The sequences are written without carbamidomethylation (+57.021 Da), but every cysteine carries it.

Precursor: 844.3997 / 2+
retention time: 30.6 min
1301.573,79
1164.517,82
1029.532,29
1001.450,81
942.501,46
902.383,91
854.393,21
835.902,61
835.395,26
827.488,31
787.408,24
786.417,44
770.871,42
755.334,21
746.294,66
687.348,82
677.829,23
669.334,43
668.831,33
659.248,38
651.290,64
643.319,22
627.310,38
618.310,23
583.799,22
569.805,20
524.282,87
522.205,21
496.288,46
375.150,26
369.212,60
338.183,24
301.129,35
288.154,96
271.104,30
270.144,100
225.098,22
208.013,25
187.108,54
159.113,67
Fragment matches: 159.113: a2, 187.108: b2, 225.098: internal SH, 270.144: b3-H2O, 288.154: b3, 301.129: internal HY, 338.183: internal TVH, 369.212: b4-H2O, 375.150: internal STGE, 496.288: a5, 522.205: y5, 524.282: b5, 583.799: b11++, 618.310: b12-H2O++, 627.310: b12++, 651.290: y12++, 668.831: b13-H2O++, 669.334: b6-H2O, 687.348: b6, 746.294: y7, 770.871: b15++, 786.417: b7, 835.395: p-H2O++, 902.383: y9, 942.501: b9, 1001.450: y10, 1029.532: b10, 1164.517: y11, 1301.573: y12
What it could be:
1. SVTVHYVGVSHSTGEE (firm)
PTMs: none | Calculated monoisotopic mass: 1686.7849 Da | Bond coverage: 11 of 15 | Protein: Peptidyl-prolyl cis-trans isomerase (RAM_00300, A0A9R0NQ42) | Location: 37-52 | Observed mass: 1686.785 Da | Specificity: one end was not made by the enzyme | Order not fixed by the main ion series: S1-V2, G8-V9, T13-E15

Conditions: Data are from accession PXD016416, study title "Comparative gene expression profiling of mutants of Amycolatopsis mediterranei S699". Biological source: Amycolatopsis mediterranei S699. Sample conditions: material: cells. The peptides come from proteins digested with trypsin. Spectra from Q Exactive.